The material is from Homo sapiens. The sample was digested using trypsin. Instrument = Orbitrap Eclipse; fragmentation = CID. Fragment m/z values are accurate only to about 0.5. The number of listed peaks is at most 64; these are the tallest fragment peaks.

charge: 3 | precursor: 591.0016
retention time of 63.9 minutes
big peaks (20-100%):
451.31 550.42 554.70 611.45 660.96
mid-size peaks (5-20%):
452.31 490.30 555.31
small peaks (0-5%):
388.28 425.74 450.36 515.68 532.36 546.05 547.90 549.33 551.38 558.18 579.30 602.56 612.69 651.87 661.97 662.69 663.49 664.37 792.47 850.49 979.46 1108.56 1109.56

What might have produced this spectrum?
1. (+304.21)-TSGNWEELVK(+304.21) - very strong

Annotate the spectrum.
451.31 y1; 550.42 y2; 663.49 y3; 850.49 b5; 979.46 b6; 490.30 b6++; 1108.56 b7; 660.96 b9++; 554.70 b7++ or y6++; 611.45 b8++ or y7++; 551.38 y2 isotope; 1109.56 b7 isotope

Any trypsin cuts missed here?
It has none.

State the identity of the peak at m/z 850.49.
The ion b5 gives the peak at m/z 850.49; it corresponds to the first 5 residues (TSGNW), charge 1+.

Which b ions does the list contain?
b5, b6, b7 and b9.